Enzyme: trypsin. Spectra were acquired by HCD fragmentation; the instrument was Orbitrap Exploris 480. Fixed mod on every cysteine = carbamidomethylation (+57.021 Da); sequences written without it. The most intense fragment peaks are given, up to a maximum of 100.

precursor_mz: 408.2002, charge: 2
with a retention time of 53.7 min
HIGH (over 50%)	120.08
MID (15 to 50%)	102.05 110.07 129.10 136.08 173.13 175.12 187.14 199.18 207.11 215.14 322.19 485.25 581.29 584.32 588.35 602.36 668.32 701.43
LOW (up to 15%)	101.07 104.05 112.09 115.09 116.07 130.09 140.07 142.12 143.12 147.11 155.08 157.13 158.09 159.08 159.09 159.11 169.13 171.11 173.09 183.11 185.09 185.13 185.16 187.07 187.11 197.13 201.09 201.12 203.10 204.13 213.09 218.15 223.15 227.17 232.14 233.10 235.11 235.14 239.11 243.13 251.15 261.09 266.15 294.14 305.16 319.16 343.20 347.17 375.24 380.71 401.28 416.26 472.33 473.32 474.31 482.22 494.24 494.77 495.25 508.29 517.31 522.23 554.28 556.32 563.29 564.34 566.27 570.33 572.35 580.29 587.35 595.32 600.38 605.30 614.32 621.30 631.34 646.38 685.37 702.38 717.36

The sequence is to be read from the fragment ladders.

Precursor neutral mass is 814.386 Da (m/z 408.2002, charge state 2+).

Reading from the C-terminal end, the y series starts at water plus a proton (19.018):
y1 147.11: +128.09 = K
y2 204.13: +57.02 = G
y3 319.16: +115.03 = D
y4 482.22: +163.06 = Y
y5 581.29: +99.07 = V
y6 668.32: +87.03 = S
What is left from the last y ion to MH+: 147.07 = F

The matching peptide is FSVYDGK; 814.386 Da is its calculated mass.

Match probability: 0.99
Fragment ions: {"F immonium": 120.08, "y1-H2O+": 129.10, "y1-NH3+": 130.09, "Y immonium": 136.08, "y1+": 147.11, "y2-NH3+": 187.11, "y2+": 204.13, "a2+": 207.11, "b2+": 235.11, "y3+": 319.16, "y4+": 482.22, "y5+": 581.29, "y6+": 668.32}